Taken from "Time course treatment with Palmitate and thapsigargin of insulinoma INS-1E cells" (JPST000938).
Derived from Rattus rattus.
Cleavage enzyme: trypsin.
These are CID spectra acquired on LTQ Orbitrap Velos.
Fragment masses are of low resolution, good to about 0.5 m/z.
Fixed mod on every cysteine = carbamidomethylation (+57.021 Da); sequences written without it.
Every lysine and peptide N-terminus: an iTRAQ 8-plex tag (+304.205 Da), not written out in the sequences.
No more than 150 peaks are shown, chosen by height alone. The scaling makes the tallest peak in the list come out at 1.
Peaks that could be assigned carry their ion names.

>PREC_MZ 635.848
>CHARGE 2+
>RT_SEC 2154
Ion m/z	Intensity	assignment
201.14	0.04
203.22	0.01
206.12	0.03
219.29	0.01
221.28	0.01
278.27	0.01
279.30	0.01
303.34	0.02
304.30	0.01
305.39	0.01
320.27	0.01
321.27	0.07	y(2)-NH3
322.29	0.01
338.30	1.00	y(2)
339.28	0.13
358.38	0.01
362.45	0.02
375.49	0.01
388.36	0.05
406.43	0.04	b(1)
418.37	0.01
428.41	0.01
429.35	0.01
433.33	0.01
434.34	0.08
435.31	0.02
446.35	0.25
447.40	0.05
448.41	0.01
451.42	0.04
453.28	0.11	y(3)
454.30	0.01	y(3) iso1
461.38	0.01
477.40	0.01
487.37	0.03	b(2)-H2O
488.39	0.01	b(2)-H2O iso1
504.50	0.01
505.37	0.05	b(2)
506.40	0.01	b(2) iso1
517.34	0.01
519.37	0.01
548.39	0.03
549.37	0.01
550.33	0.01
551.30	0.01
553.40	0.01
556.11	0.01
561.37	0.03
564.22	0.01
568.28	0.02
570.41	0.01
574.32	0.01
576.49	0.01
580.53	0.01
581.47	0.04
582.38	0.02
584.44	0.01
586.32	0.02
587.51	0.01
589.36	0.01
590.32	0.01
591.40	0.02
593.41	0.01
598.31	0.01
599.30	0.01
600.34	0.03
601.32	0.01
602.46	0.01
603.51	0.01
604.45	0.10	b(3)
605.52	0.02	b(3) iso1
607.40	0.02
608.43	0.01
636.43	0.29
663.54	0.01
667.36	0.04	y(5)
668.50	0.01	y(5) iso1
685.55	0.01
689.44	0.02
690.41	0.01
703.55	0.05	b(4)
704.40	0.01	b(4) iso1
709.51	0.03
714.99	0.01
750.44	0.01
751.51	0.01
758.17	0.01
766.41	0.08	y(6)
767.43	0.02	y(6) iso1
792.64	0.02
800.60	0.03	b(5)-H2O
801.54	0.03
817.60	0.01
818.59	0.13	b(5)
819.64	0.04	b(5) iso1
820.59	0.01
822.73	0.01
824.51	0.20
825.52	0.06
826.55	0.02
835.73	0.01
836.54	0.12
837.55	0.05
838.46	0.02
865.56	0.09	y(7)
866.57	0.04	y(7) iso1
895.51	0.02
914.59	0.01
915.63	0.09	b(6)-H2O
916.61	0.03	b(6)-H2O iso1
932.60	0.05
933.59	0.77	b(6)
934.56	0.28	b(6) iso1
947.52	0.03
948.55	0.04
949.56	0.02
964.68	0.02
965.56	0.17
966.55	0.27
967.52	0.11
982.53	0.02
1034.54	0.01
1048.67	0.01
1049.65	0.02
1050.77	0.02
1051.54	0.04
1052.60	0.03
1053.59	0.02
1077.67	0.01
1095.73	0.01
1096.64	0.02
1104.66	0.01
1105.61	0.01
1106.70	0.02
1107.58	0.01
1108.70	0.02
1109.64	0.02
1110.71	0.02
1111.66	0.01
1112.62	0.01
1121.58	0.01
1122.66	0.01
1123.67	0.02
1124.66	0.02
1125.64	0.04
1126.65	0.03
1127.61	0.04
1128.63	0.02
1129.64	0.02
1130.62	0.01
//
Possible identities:
1) TVVVDDYR: 99%
Modifications: only the fixed ones
Calculated monoisotopic mass: 1269.6872 Da
Intensity explained: 46%
Cleavages seen: 6 of 7
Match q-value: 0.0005
Precursor neutral mass: 1269.681 Da
Stretches of unproven order: Y7-R8